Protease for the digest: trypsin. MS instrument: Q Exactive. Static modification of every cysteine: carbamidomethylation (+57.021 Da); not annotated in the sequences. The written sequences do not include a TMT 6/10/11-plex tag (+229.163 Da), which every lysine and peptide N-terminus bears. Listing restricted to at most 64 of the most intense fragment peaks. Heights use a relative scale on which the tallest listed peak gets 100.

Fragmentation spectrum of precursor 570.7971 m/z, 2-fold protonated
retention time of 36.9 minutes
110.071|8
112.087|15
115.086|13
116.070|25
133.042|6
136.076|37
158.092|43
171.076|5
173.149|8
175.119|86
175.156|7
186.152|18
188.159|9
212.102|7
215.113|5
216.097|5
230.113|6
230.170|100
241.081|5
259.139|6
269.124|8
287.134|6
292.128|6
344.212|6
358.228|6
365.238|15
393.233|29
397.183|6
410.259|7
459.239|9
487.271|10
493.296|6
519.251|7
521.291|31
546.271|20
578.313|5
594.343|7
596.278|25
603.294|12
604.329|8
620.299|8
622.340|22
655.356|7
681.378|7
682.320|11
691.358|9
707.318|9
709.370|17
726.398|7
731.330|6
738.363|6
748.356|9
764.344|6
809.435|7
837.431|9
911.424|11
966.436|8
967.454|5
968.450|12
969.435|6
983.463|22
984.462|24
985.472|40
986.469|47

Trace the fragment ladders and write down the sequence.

The 2+ precursor at m/z 570.7971 corresponds to a neutral mass of 1139.580 Da.

Stepping through the y ions from the C-terminus, beginning from water plus a proton (19.018):
y1 175.119: +156.101 = R
y ion 519.251: +344.132 = residues left unassigned
y ion 620.299: +101.048 = T
y ion 748.356: +128.057 = Q
Gap between the last y ion and the whole peptide (MH+): 392.23 = Y with the terminal +229.16

b ladder, read from the N-terminal end, beginning with a proton (1.007):
b1 393.233: +392.226 = Y with the terminal +229.16
b2 521.291: +128.058 = Q
b3 622.340: +101.049 = T
b4 709.370: +87.030 = S
b5 837.431: +128.061 = Q
From the last b ion up to MH+ less water: 285.15 = a gap (could be E + R, or V + W, in either order)

Given the precursor mass, the b ion at 837.431 and the y ion at 175.119 break bonds that are 129.04 apart: E

Peptide matched to the spectrum: YQTSQER, computed mass 1139.577 Da.

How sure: 0.99
Explained peaks:
112.087 imm. R-17
136.076 imm. Y
158.092 y1-17
175.119 y1
230.170 intact tag
287.134 y2-17
365.238 a1
393.233 b1
493.296 a2
519.251 y4
521.291 b2
594.343 a3
604.329 b3-18
620.299 y5
622.340 b3
681.378 a4
691.358 b4-18
709.370 b4
731.330 y6-17
748.356 y6
809.435 a5
837.431 b5